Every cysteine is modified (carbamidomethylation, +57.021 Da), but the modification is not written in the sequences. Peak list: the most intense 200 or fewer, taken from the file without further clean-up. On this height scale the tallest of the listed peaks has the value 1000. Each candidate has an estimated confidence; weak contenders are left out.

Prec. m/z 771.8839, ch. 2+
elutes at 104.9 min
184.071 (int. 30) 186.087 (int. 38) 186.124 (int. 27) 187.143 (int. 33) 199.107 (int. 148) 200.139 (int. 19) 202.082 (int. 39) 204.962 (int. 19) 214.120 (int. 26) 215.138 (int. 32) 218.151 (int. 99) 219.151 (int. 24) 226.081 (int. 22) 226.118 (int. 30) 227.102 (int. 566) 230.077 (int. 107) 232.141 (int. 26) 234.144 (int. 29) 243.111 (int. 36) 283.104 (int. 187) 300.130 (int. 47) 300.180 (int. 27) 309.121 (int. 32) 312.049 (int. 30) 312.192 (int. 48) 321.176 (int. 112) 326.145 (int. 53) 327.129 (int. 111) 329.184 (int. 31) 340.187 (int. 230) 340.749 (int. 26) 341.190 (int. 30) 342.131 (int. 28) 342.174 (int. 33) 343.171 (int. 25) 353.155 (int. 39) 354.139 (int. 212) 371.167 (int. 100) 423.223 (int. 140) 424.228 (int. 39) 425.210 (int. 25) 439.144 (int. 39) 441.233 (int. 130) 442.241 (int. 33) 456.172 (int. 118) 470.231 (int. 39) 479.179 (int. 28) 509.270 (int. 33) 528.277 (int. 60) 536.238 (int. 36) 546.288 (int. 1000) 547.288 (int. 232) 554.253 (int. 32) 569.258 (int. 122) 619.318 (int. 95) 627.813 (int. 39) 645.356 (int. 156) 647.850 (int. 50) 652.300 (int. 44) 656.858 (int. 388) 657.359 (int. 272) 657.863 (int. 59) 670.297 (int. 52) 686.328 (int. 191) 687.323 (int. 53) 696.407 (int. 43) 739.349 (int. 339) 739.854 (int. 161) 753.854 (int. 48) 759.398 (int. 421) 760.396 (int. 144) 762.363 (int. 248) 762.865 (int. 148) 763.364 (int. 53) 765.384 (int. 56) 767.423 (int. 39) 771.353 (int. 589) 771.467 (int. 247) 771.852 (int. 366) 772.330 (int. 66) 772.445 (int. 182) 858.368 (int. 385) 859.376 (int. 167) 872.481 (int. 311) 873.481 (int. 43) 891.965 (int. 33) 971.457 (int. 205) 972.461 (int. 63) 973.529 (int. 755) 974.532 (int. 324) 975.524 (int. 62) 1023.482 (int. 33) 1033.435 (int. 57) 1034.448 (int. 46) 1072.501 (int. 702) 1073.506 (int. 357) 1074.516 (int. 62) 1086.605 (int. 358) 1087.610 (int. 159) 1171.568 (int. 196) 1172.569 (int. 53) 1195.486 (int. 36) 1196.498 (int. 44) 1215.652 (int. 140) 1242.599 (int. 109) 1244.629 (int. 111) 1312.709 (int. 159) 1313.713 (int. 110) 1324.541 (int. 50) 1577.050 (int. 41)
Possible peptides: {"NDPEITINVPQSSK via the M+1 peak": "90%"}
Chemical formula: C65H108N18O25 | Calculated mass: 1540.7733 Da | Share of listed intensity explained: 50% | Neutral mass: 1541.753 Da (M+1 peak)
Identified fragments: 186.124 = internal NV-CO; 187.143 = internal IT-CO; 199.107 = internal PE-CO; 202.082 = a2; 214.120 = internal NV; 215.138 = internal IT; 226.118 = internal PQ; 227.102 = internal PE; 230.077 = b2; 234.144 = y2; 309.121 = b3-H2O; 321.176 = y3; 327.129 = b3; 329.184 = internal TIN; 340.187 = internal PEI; 341.190 = internal PEI M+1; 342.131 = internal DPE; 439.144 = b4-NH3; 441.233 = internal PEIT; 442.241 = internal PEIT M+1; 456.172 = b4; 528.277 = y5-H2O; 546.288 = y5; 547.288 = y5 M+1; 569.258 = b5; 645.356 = y6; 647.850 = y12-H2O²⁺; 656.858 = y12²⁺; 657.359 = y12²⁺ M+1; 657.863 = y12²⁺ M+2; 670.297 = b6; 759.398 = y7; 760.396 = y7 M+1; 765.384 = b7-H2O; 872.481 = y8; 873.481 = y8 M+1; 973.529 = y9; 974.532 = y9 M+1; 1086.605 = y10; 1087.610 = y10 M+1; 1215.652 = y11; 1312.709 = y12; 1313.713 = y12 M+1

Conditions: The sample was obtained from Homo sapiens. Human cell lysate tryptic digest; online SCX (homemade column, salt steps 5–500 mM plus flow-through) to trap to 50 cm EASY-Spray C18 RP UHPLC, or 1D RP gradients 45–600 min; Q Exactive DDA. The sample: material: cell lysate tryptic digest; method: 1D RP UHPLC-MS/MS, 360 min gradient. The proteins had been digested by trypsin. The technique used to fragment the peptides was HCD.